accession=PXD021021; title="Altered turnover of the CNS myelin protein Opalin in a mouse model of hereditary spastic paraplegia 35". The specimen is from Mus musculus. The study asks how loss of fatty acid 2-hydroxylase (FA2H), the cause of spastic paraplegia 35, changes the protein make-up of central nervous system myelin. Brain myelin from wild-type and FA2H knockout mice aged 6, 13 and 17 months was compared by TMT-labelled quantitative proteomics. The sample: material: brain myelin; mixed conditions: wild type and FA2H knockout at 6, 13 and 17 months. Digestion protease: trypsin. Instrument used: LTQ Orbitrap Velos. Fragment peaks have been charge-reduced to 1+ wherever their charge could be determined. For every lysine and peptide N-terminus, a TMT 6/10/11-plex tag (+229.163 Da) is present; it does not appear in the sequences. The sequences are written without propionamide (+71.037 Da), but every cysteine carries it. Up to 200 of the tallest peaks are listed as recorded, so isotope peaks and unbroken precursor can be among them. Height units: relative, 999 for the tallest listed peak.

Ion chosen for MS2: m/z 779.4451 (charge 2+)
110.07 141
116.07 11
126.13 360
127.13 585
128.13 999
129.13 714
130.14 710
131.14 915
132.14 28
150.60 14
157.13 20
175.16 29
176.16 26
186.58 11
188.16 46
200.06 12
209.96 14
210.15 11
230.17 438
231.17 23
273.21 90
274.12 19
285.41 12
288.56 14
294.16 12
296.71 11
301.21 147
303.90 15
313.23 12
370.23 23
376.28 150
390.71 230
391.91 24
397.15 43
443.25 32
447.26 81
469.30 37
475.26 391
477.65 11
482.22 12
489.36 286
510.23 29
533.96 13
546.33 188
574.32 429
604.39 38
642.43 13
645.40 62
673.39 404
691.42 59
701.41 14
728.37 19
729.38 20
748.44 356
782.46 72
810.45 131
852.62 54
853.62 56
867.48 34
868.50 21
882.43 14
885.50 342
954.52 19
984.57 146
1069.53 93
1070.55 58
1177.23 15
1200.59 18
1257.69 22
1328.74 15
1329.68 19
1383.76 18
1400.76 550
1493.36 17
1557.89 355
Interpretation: ACVVHGSDLK (prob. 0.99)
Modifications: only the fixed ones
Chemical formula: C62[13C]8H118N16[15N]2O19S
Theoretical neutral mass: 1556.8750 Da
Bond coverage: 9 of 9
Neutral mass: 1556.876 Da
Residues the ladder does not order: none
Marked peaks: H immonium 110.07 | tag reporter 126.13 | tag reporter 127.13 | tag reporter 128.13 | tag reporter 129.13 | tag reporter 130.14 | tag reporter 131.14 | tag reporter+i 132.14 | tag ion 230.17 | tag ion+i 231.17 | a1 273.21 | int. CV 274.12 | b1 301.21 | y1 376.28 | int. HGSD 397.15 | y6^2 443.25 | a2 447.26 | b2 475.26 | y2 489.36 | a3 546.33 | b3 574.32 | y3 604.39 | a4 645.40 | b4 673.39 | y4 691.42 | y5 748.44 | a5 782.46 | b5 810.45 | b6 867.48 | y6 885.50 | y7 984.57 | b8 1069.53 | y9 1257.69 | parent 1557.89